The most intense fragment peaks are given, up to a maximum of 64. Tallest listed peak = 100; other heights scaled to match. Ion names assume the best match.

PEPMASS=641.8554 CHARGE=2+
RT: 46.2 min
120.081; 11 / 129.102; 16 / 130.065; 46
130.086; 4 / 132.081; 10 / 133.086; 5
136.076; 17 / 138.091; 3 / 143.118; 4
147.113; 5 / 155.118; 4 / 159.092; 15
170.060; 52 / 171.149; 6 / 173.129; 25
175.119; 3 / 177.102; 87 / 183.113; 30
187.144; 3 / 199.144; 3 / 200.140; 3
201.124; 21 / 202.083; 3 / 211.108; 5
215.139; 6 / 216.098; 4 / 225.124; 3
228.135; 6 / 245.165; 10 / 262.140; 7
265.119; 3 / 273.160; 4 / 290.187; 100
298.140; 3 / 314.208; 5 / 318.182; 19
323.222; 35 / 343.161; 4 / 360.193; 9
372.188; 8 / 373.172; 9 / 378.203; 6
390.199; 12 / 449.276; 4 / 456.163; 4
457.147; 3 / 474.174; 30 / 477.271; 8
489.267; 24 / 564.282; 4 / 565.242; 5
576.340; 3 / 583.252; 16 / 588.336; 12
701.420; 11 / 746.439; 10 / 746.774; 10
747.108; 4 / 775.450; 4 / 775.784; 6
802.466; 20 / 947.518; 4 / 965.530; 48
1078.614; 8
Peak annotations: 120.081: imm. F | 129.102: y1-H2O+ | 130.086: y1-NH3+ | 136.076: imm. Y | 147.113: y1+ | 171.149: internal-VV-CO | 177.102: a1+ | 187.144: internal-TL-CO | 199.144: internal-VV | 200.140: internal-VQ-CO | 215.139: internal-TL | 228.135: internal-VQ | 262.140: y2+ | 265.119: internal-YT | 290.187: a2+ | 314.208: internal-TLV | 318.182: b2+ | 343.161: internal-VQD | 360.193: internal-LYT-H2O | 372.188: y3-H2O+ | 373.172: y3-NH3+ | 378.203: internal-LYT | 390.199: y3+ | 477.271: internal-YTLV | 489.267: y4+ | 564.282: b4-H2O+ | 588.336: y5+ | 701.420: y6+ | 802.466: y7+ | 947.518: y8-H2O+ | 965.530: y8+ | 1078.614: y9+
Putative peptide: [Carbamidomethyl]-FLYTLVVQDK - more likely than not

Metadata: Sample origin: Drosophila melanogaster. Peptides were generated by digestion with trypsin. Instrument used: Orbitrap Eclipse. Fragmentation used: HCD.